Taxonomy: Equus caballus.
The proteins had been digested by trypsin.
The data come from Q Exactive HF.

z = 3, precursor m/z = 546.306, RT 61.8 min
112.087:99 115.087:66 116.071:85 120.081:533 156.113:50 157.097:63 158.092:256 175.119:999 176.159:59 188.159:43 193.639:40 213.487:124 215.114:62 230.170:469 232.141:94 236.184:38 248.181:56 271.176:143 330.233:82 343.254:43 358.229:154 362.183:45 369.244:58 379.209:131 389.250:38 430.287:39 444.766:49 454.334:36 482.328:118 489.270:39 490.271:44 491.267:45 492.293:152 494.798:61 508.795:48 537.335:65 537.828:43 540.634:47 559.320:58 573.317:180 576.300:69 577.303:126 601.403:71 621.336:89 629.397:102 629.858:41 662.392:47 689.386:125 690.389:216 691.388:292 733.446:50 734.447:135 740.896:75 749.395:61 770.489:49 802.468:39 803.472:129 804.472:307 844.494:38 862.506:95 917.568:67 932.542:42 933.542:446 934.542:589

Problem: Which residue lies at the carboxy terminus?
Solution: It is arginine (R).

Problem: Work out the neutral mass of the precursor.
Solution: 1635.896 Da = 3 × (m/z − 1.00728).

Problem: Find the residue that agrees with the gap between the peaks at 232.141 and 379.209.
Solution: A difference of 147.068 is observed; it matches phenylalanine (F), residue mass 147.068.

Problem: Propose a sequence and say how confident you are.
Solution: [TMT6plex]-RLFNQQELFGR (very strong, 99%)

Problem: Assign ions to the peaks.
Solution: R-17 immonium at 112.087, F immonium at 120.081, y1-17 at 158.092, y1 at 175.119, b1^2 at 193.639, y2-17 at 215.114, whole tag at 230.170, y2 at 232.141, y3-17 at 362.183, y3 at 379.209, b5^2 at 444.766, b2-17 at 482.328, y4 at 492.293, b6^2 at 508.795, prec-17^3 at 540.634, b7^2 at 573.317, y5 at 621.336, b3-17 at 629.397, b8^2 at 629.858, y6 at 749.395
Probably co-isolated: [TMT6plex]-QMSLLLR [z=2] - b2 at 489.270, b3 at 576.300, y5 at 601.403, b4 at 689.386, b5 at 802.468